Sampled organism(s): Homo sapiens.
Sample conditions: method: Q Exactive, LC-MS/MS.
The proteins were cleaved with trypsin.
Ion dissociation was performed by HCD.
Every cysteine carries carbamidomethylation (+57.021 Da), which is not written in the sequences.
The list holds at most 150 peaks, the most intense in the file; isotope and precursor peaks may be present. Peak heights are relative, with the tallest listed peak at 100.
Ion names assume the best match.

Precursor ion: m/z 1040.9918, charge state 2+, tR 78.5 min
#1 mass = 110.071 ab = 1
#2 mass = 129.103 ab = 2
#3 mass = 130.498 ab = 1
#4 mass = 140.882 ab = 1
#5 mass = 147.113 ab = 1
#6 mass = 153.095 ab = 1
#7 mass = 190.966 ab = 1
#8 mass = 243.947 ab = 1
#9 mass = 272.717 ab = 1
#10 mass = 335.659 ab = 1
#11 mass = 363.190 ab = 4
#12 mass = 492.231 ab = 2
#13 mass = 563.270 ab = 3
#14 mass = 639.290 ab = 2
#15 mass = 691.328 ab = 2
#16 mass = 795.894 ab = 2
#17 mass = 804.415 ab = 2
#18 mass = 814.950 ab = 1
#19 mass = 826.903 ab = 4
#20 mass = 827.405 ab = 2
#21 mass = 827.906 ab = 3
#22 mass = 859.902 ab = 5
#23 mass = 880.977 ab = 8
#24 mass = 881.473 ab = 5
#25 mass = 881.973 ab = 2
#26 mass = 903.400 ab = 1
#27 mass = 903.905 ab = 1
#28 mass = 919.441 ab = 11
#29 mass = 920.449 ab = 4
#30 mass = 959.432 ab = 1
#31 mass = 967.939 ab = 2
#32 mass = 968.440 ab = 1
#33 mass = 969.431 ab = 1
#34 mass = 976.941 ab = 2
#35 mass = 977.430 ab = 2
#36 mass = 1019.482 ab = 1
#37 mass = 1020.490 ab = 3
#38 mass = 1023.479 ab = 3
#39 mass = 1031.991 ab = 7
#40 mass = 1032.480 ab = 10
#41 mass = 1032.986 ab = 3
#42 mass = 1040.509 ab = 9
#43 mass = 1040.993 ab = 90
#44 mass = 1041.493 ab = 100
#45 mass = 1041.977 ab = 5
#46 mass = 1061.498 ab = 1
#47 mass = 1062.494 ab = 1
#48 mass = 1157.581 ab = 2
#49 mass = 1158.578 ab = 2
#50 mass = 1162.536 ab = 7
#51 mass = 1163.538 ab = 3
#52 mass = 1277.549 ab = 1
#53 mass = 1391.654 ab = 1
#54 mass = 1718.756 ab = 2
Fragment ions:
y1	147.113
y3	363.190
y4	492.231
y5	563.270
y6	691.328
y9	1061.498
y10	1162.536
b6	804.415
b7	919.441
b8	1020.490
b10	1277.549
b10++	639.290
b14++	859.902
b15++	903.400
b16++	967.939
y1-H2O	129.103
b16-NH3++	959.432
precursor-H2O++	1031.991
precursor-NH3++	1032.480
precursor++	1040.993
immonium H	110.071
b15++ isotope	903.905
b7 isotope	920.449
b16++ isotope	968.440
precursor-NH3++ isotope	1032.986
precursor++ isotope	1041.493
y9 isotope	1062.494
y10 isotope	1163.538
Hits:
1. HYRAIYDTPCIQAESEK [confident, 99%]
PTMs: only the fixed ones
Molecular formula: C90H137N25O30S
Precursor error: +0.3 ppm
Intensity explained: 81%
Backbone bonds with an ion: 10 of 16
Protein: 26S proteasome non-ATPase regulatory subunit 12 (PSMD12, O00232)
Location: 246-262
Measured neutral mass: 2079.969 Da